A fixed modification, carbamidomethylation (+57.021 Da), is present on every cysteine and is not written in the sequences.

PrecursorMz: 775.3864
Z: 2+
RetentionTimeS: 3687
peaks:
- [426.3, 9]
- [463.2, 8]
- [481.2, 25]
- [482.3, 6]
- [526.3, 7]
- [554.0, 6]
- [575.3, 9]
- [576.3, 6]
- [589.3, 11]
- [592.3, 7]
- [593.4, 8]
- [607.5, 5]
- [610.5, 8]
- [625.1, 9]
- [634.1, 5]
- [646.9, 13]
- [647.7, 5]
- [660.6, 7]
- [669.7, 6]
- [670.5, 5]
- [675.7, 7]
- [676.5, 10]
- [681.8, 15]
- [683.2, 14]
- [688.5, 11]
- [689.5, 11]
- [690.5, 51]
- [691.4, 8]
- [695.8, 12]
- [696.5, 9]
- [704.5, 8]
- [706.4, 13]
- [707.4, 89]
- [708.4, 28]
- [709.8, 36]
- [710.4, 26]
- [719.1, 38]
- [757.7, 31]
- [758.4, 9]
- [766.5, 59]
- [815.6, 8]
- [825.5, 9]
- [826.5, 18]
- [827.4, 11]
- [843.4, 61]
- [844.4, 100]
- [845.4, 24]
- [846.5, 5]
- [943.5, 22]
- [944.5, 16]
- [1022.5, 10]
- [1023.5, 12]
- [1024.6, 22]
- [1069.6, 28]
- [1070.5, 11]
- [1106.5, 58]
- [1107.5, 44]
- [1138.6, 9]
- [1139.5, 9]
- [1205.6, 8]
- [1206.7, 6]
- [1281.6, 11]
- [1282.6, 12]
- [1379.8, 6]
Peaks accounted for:
* 481.2 = y4
* 610.5 = y5 +E
* 707.4 = y6 +P
* 844.4 = y7 +H
* 943.5 = y8 +V
* 1106.5 = y9 +Y
* 554.0 = y9++
* 1205.6 = y10 +V
* 646.9 = y11++ +S
* 1379.8 = y12 +S
* 690.5 = y12++
* 607.5 = b6
* 706.4 = b7 +V
* 843.4 = b8 +H
* 1069.6 = b10 +PE
* 1281.6 = b12 +PD
* 709.8 = b13++ +H
* 592.3 = y5-H2O
* 826.5 = y7-H2O
* 426.3 = b5-H2O
* 589.3 = b6-H2O
* 688.5 = b7-H2O
* 825.5 = b8-H2O
* 1138.6 = a11
* 463.2 = y4-H2O or y8-H2O++
* 766.5 = p-H2O++
* 482.3 = y4 isotope
* 708.4 = y6 isotope
* 827.4 = y7-H2O isotope
* 845.4 = y7 isotope
* 944.5 = y8 isotope
* 1070.5 = b10 isotope
* 1107.5 = y9 isotope
* 1206.7 = y10 isotope
Putative IDs:
#1 GISSVYVHPEPDHL (prob. 0.99)
Monoisotopic mass: 1548.7573 Da
Error: +0.6 ppm
Bond coverage: 11 of 13
Protein match: Cation efflux family protein (NWMN_2316, A0A0H3KEV2)
Precursor neutral mass: 1548.758 Da
Order taken from the database: G1-I2, P11-D12

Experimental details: Sample from Staphylococcus aureus subsp. aureus str. Newman. Conditions of this sample: strain: Newman; material: cells; medium: chemically defined medium without methionine; treatment: methionine addition after methionine deprivation; dose: 10 mM methionine; time: 240 min after methionine addition; method: Orbitrap Elite, label-free. Digested with trypsin. Peptide fragmentation: CID. Fragment tolerance: 0.5 m/z.